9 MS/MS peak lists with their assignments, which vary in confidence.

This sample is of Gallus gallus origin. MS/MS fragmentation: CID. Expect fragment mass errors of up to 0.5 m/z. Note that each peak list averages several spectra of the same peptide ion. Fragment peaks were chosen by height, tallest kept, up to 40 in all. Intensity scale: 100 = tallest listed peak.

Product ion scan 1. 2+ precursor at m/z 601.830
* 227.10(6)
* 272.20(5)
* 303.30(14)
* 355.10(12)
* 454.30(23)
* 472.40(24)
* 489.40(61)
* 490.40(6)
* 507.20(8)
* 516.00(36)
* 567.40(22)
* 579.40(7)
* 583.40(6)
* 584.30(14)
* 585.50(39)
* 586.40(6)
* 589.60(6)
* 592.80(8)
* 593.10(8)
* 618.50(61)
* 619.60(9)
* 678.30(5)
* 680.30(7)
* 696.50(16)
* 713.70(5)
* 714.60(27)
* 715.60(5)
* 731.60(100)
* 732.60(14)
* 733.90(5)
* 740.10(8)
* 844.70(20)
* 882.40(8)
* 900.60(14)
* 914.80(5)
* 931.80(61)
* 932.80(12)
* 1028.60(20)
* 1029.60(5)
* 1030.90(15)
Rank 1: TAVSLLEWQR
Chance of being right: 99%
Formula: C54H87N15O16
Peaks accounted for:
- y2 +QR, 303.30
- y3 +W, 489.40
- y4 +E, 618.50
- y5 +L, 731.60
- y6 +L, 844.70
- y7 +S, 931.80
- y8 +V, 1030.90
- y8^2+, 516.00
- b3 +TAV, 272.20
- b5 +SL, 472.40
- b6 +L, 585.50
- b7 +E, 714.60
- b8 +W, 900.60
- b9 +Q, 1028.60
- b7-H2O, 696.50
- precursor-H2O^2+, 592.80
- y3 M+1, 490.40
- b6 M+1, 586.40
- y4 M+1, 619.60
- b7 M+1, 715.60
- y5 M+1, 732.60
- y7 M+1, 932.80
- b9 M+1, 1029.60

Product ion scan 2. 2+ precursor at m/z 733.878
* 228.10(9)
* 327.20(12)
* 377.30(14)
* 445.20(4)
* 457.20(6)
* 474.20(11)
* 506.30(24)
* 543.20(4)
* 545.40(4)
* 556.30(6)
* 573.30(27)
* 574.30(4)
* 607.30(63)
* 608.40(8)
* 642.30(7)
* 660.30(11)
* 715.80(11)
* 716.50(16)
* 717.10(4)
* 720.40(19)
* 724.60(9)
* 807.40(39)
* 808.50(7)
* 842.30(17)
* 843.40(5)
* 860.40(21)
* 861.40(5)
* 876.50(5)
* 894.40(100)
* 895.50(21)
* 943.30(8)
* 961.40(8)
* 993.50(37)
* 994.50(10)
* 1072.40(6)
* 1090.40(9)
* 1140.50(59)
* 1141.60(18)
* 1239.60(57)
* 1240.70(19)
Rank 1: VQVFVSSITESDR
Chance of being right: 99%
Formula: C63H103N17O23
Peaks accounted for:
- y3 +SDR, 377.30
- y4 +E, 506.30
- y5 +T, 607.30
- y6 +I, 720.40
- y7 +S, 807.40
- y8 +S, 894.40
- y9 +V, 993.50
- y10 +F, 1140.50
- y11 +V, 1239.60
- b2 +VQ, 228.10
- b3 +V, 327.20
- b4 +F, 474.20
- b5 +V, 573.30
- b6 +S, 660.30
- b8 +SI, 860.40
- b9 +T, 961.40
- y8-H2O, 876.50
- b4-NH3, 457.20
- b5-NH3, 556.30
- b6-H2O, 642.30
- b10-H2O, 1072.40
- a5, 545.40
- b5 M+1, 574.30
- y5 M+1, 608.40
- y7 M+1, 808.50
- b8 M+1, 861.40
- y8 M+1, 895.50
- y9 M+1, 994.50
- y10 M+1, 1141.60
- y11 M+1, 1240.70

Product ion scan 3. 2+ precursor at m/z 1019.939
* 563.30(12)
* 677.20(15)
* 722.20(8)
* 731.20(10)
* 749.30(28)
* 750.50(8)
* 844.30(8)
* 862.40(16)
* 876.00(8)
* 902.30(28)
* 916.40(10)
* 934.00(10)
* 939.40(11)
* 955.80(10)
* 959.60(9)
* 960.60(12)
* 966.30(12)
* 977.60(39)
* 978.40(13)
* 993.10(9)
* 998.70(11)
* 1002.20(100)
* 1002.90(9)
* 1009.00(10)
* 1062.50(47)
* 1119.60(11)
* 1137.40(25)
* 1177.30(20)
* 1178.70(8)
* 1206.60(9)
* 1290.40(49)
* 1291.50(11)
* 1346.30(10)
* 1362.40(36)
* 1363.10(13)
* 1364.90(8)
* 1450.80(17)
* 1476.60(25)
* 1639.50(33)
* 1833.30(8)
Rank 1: SIAQYWLDC[+57.0215]PQPDEEST
Chance of being right: 90%
Formula: C88H127N21O33S
Peaks accounted for:
- y6, 677.20
- y8 +PQ, 902.30
- y9 +C[+57.0215], 1062.50
- y10 +D, 1177.30
- y11 +L, 1290.40
- y12 +W, 1476.60
- y13 +Y, 1639.50
- b5, 563.30
- b6 +W, 749.30
- b7 +L, 862.40
- b8 +D, 977.60
- b9 +C[+57.0215], 1137.40
- b11 +PQ, 1362.40
- b6-H2O, 731.20
- b7-H2O, 844.30
- b8-H2O, 959.60
- b9-H2O, 1119.60
- a10, 1206.60
- b8 M+1, 978.40
- y11 M+1, 1291.50

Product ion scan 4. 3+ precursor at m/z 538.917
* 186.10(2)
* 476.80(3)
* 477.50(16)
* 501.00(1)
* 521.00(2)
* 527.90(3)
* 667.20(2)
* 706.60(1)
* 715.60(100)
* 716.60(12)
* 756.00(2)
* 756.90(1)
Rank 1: NAPYSGYSGAFHCLK
Chance of being right: 60%
Competing matches: something else [40%]
Peaks accounted for:
- y13^2+, 715.60
- y13^3+, 477.50
- b2 +NA, 186.10

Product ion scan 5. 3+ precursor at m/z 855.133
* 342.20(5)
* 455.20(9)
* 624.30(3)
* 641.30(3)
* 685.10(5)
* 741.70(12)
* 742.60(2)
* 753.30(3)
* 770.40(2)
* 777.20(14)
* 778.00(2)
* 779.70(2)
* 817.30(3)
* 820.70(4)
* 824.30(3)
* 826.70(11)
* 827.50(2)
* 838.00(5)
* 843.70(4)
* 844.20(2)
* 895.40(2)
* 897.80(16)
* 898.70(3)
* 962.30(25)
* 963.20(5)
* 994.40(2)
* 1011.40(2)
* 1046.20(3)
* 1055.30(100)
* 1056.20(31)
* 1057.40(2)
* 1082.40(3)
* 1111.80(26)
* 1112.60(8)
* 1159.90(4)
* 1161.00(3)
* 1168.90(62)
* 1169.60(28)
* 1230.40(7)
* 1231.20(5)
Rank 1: NLNIWEAAVALPLAFHSVMPNKK
Chance of being right: 90%
Formula: C119H187N31O30S
Peaks accounted for:
- y12^2+, 685.10
- y14^2+ +AL, 777.20
- y15^2+ +V, 826.70
- y17^2+ +AA, 897.80
- y18^2+ +E, 962.30
- y19^2+ +W, 1055.30
- y20^2+ +I, 1111.80
- y21^2+ +N, 1168.90
- b3 +NLN, 342.20
- b4 +I, 455.20
- b5 +W, 641.30
- b6 +E, 770.40
- b9 +AAV, 1011.40
- b10 +A, 1082.40
- y19-H2O^2+, 1046.20
- b5-NH3, 624.30
- b6-NH3, 753.30
- b7-NH3, 824.30
- b8-NH3, 895.40
- y13^2+ or y20^3+, 741.70

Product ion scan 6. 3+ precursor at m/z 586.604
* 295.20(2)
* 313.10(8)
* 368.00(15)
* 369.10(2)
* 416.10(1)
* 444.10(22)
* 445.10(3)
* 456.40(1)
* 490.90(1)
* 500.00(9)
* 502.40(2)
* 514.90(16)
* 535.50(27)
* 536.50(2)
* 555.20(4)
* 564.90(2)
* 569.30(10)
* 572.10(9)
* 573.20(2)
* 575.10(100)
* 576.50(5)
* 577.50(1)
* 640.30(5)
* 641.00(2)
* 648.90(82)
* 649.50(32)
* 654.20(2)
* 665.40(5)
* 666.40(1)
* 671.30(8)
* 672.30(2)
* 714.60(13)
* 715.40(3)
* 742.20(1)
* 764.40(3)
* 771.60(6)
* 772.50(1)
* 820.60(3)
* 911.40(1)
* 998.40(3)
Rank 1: ESNMQVASFVYSHMK
Chance of being right: 99%
Formula: C76H116N20O24S2
Peaks accounted for:
- y5, 665.40
- y6 +V, 764.40
- y8 +SF, 998.40
- y8^2+, 500.00
- y9^2+ +A, 535.50
- y11^2+ +QV, 648.90
- y12^2+ +M, 714.60
- y13^2+ +N, 771.60
- y13^3+, 514.90
- b3-H2O, 313.10
- b4-H2O, 444.10
- b5-H2O, 572.10
- b6-H2O, 671.30
- b5-H2O M+1, 573.20
- y5 M+1, 666.40
- b6-H2O M+1, 672.30

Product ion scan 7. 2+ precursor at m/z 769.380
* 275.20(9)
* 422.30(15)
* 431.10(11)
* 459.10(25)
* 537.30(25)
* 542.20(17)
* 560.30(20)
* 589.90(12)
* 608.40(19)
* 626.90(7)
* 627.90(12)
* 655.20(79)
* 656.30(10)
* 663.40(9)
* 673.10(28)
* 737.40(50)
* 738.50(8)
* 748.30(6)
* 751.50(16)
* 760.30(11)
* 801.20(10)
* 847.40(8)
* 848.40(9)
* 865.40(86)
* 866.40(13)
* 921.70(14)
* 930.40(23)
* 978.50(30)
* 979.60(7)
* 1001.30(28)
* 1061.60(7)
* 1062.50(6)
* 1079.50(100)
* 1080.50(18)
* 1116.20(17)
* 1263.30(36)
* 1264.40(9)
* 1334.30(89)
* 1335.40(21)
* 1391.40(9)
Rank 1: Q[-17.0265]TFVTLQEADFAGK
Chance of being right: 99%
Formula: C70H104N16O23
Peaks accounted for:
- y3 +AGK, 275.20
- y4 +F, 422.30
- y5 +D, 537.30
- y6 +A, 608.40
- y7 +E, 737.40
- y8 +Q, 865.40
- y9 +L, 978.50
- y10 +T, 1079.50
- y11^2+ +V, 589.90
- y12^2+ +F, 663.40
- b4, 459.10
- b5 +T, 560.30
- b6 +L, 673.10
- b7 +Q, 801.20
- b8 +E, 930.40
- b9 +A, 1001.30
- b11 +DF, 1263.30
- b12 +A, 1334.30
- b13 +G, 1391.40
- y8-H2O, 847.40
- y8-NH3, 848.40
- y10-H2O, 1061.60
- b5-H2O, 542.20
- b6-H2O, 655.20
- a4, 431.10
- precursor-H2O^2+, 760.30
- y7 M+1, 738.50
- y8 M+1, 866.40
- y9 M+1, 979.60
- y10 M+1, 1080.50
- b11 M+1, 1264.40
- b12 M+1, 1335.40

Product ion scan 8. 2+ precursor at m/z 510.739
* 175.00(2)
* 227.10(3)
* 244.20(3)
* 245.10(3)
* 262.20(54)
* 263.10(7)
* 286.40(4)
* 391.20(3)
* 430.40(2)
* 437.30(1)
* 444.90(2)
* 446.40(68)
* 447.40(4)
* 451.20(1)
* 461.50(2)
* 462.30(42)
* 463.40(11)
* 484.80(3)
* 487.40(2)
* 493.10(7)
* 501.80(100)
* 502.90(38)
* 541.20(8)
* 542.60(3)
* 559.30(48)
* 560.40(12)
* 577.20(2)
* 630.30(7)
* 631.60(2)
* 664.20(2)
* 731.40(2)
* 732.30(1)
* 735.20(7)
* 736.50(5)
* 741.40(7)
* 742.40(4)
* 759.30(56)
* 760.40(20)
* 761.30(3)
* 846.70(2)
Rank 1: ERASDAESR
Chance of being right: 99%
Formula: C38H65N15O18
Peaks accounted for:
- y1 +R, 175.00
- y2 +S, 262.20
- y3 +E, 391.20
- y4 +A, 462.30
- y5 +D, 577.20
- y8^2+ +RAS, 446.40
- b5, 559.30
- b6 +A, 630.30
- b7 +E, 759.30
- y2-H2O, 244.20
- y2-NH3, 245.10
- b5-H2O, 541.20
- b7-H2O, 741.40
- a7, 731.40
- precursor-H2O^2+, 501.80
- y4 M+1, 463.40
- b5 M+1, 560.40
- b7 M+1, 760.40

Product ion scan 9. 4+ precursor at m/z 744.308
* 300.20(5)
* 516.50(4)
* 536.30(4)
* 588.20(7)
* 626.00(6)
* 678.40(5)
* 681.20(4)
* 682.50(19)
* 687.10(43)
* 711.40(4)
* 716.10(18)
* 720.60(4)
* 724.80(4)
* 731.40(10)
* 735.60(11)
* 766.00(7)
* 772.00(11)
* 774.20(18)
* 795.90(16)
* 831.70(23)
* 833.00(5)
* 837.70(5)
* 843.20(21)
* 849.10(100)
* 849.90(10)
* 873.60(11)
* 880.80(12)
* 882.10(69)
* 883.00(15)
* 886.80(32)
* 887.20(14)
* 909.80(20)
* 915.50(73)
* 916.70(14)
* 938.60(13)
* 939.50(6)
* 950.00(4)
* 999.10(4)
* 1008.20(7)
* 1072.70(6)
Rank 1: DDSIC[+57.0215]AHNWLTDWERDESGENHC[+57.0215]K
Chance of being right: 99%
Formula: C122H176N38O46S2
Peaks accounted for:
- y5, 687.10
- y12^2+, 774.20
- y12^3+, 516.50
- y13^2+ +D, 831.70
- y14^2+ +T, 882.10
- y15^2+ +L, 938.60
- y15^3+, 626.00
- y18^3+ +HNW, 772.00
- y20^3+ +C[+57.0215]A, 849.10
- y21^3+ +I, 886.80
- y22^3+ +S, 915.50
- b16^2+, 1008.20
- b17^2+ +E, 1072.70
- b3-H2O, 300.20
- b16-H2O^2+, 999.10